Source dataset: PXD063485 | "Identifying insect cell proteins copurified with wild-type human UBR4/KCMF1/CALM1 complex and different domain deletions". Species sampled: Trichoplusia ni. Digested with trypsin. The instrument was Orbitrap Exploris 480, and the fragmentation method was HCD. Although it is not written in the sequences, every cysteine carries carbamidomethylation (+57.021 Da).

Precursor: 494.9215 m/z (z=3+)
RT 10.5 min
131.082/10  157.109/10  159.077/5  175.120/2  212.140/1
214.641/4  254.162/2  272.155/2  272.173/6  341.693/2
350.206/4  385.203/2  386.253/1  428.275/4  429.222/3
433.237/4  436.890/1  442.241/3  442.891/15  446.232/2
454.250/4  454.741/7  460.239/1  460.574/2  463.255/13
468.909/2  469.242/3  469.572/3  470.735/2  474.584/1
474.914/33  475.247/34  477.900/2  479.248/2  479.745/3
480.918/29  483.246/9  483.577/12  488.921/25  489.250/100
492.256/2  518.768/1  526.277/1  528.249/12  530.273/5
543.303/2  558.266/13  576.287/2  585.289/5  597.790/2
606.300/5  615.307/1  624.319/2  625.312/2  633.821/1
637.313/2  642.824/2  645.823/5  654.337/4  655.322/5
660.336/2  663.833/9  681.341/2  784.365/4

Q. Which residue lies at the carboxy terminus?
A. Arginine (R).

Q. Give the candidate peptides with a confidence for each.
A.
1) SANREPERDRPR (very strong, 99%)

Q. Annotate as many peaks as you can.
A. y1 175.120, y2 272.173, y3 428.275, y3(2+) 214.641, y4 543.303, y4(2+) 272.155, y5(2+) 350.206, y7(2+) 463.255, b2 159.077, b4 429.222, b5 558.266, b6 655.322, b7 784.365, b8(2+) 470.735, b9(2+) 528.249, b10(2+) 606.300, y1-H2O 157.109, y2-H2O 254.162, y4-NH3 526.277, y5-NH3(2+) 341.693, y7-H2O(2+) 454.250, y7-NH3(2+) 454.741, y8-H2O(2+) 518.768, y10-NH3(2+) 654.337, b6-H2O 637.313, b10-NH3(2+) 597.790, b11-H2O(2+) 645.823, a2 131.082, a5 530.273, precursor-H2O(3+) 488.921, precursor-NH3(3+) 489.250

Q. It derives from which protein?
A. Eukaryotic translation initiation factor 3 subunit A (LOC113502878, A0A7E5WI27), residues 1013 to 1024.

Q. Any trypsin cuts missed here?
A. Cleavage did not occur after R4 and R8; the total is 2.

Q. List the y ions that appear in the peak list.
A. y1, y2, y3, y4, y5 and y7.